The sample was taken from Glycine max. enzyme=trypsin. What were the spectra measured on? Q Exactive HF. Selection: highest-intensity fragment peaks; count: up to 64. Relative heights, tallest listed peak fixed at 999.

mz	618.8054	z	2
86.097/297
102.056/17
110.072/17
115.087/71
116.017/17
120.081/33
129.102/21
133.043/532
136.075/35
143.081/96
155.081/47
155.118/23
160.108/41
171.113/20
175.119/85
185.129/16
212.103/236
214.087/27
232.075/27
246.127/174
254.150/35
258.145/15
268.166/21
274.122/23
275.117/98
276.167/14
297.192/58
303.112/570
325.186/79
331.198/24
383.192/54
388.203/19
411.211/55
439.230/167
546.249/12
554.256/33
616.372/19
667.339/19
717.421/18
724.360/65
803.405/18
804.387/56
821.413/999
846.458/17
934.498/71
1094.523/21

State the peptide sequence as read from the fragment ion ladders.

The uncharged mass of the precursor at m/z 618.8054 (2+) is 1235.596 Da.

y series from the C-terminal end, starting value H2O + H+ (19.018):
y1 175.119: +156.101 = R
y2 276.167: +101.048 = T
y3 439.230: +163.063 = Y
y4 554.256: +115.026 = D
y5 667.339: +113.083 = L/I
y6 724.360: +57.021 = G
y7 821.413: +97.053 = P
y8 934.498: +113.085 = L/I
y9 1094.523: +160.025 = C(+57.02)
Last y ion to whole peptide (MH+): 142.08 = tentatively A + A

b-ion series, N-terminus onward, starting at 1.007 (a proton):
b2 143.081: +142.074 = tentatively A + A
b3 303.112: +160.031 = C(+57.02)

The steps fix [142.074]C[Carbamidomethyl]LPGLDYTR, where a mass stands for residues that they leave open. L is written for L/I.

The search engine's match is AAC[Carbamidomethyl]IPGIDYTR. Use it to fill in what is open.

- AA: calculated 142.074, observed 142.074
Total: 1235.597 Da calculated, 1235.596 Da from the precursor.

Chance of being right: 99%
Peak identities: y7 = 821.413, b3 = 303.112, immonium C(cam) = 133.043, immonium L/I = 86.097, internal C[Carbamidomethyl]I-CO = 246.127, y3 = 439.230, a3 = 275.117, b2 = 143.081, y1 = 175.119, y8 = 934.498, a2 = 115.087, y6 = 724.360, y7-NH3 = 804.387, y7++ = 411.211, internal PGID = 383.192, internal PG = 155.081, immonium Y = 136.075, y4 = 554.256, internal AC[Carbamidomethyl] = 232.075, internal C[Carbamidomethyl]I = 274.122, internal IPG = 268.166, y9 = 1094.523, internal GI = 171.113, y5 = 667.339, y7-H2O = 803.405, y2 = 276.167